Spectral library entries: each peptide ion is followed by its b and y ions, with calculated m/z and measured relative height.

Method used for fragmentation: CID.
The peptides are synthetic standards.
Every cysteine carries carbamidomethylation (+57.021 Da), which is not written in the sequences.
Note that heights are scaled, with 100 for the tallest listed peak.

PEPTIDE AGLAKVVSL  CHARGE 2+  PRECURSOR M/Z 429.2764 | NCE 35
129.066 ... 4 b(2)
132.102 ... 21 y(1)
219.134 ... 73 y(2)
221.145 ... 1 b(5)²⁺
242.150 ... 23 b(3)
273.186 ... 1 y(5)²⁺
313.187 ... 19 b(4)
318.202 ... 8 y(3)
320.213 ... 4 b(7)²⁺
363.729 ... 36 b(8)²⁺
365.247 ... 74 y(7)²⁺
393.758 ... 8 y(8)²⁺
417.271 ... 9 y(4)
441.282 ... 4 b(5)
540.350 ... 12 b(6)
545.366 ... 33 y(5)
616.403 ... 55 y(6)
639.419 ... 100 b(7)
726.451 ... 55 b(8)
729.487 ... 11 y(7)
786.508 ... 5 y(8)

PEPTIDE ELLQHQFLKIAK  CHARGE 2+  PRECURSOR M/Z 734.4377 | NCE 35
218.150 ... 3 y(2)
243.134 ... 3 b(2)
331.234 ... 8 y(3)
356.218 ... 3 b(3)
360.244 ... 2 y(6)²⁺
375.201 ... 2 b(6)²⁺
424.274 ... 3 y(7)²⁺
459.329 ... 10 y(4)
484.277 ... 5 b(4)
492.803 ... 6 y(8)²⁺
505.277 ... 4 b(8)²⁺
556.832 ... 8 y(9)²⁺
569.324 ... 9 b(9)²⁺
572.413 ... 8 y(5)
613.374 ... 27 y(10)²⁺
621.336 ... 100 b(5)
625.866 ... 14 b(10)²⁺
661.385 ... 35 b(11)²⁺
669.916 ... 11 y(11)²⁺
719.481 ... 21 y(6)
749.394 ... 6 b(6)
847.540 ... 8 y(7)
896.462 ... 7 b(7)
984.599 ... 25 y(8)
1009.547 ... 21 b(8)
1112.657 ... 5 y(9)
1137.641 ... 8 b(9)
1225.742 ... 3 y(10)
1250.726 ... 7 b(10)
1321.763 ... 4 b(11)
1338.826 ... 1 y(11)

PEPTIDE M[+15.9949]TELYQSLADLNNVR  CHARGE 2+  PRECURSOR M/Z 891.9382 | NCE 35
249.090 ... 1 b(2)
274.187 ... 3 y(2)
378.133 ... 9 b(3)
388.230 ... 17 y(3)
401.214 ... 1 y(7)²⁺
491.217 ... 15 b(4)
501.272 ... 2 y(9)²⁺
502.273 ... 44 y(4)
565.302 ... 1 y(10)²⁺
615.357 ... 37 y(5)
646.833 ... 1 y(11)²⁺
654.280 ... 21 b(5)
703.375 ... 2 y(12)²⁺
730.384 ... 81 y(6)
767.897 ... 3 y(13)²⁺
782.339 ... 21 b(6)
801.421 ... 100 y(7)
818.420 ... 5 y(14)²⁺
869.371 ... 25 b(7)
914.505 ... 31 y(8)
982.455 ... 29 b(8)
1001.537 ... 82 y(9)
1053.492 ... 31 b(9)
1129.596 ... 57 y(10)
1168.519 ... 25 b(10)
1281.603 ... 22 b(11)
1292.659 ... 53 y(11)
1395.646 ... 11 b(12)
1405.743 ... 19 y(12)
1509.689 ... 7 b(13)
1534.786 ... 4 y(13)
1608.757 ... 15 b(14)
1635.834 ... 1 y(14)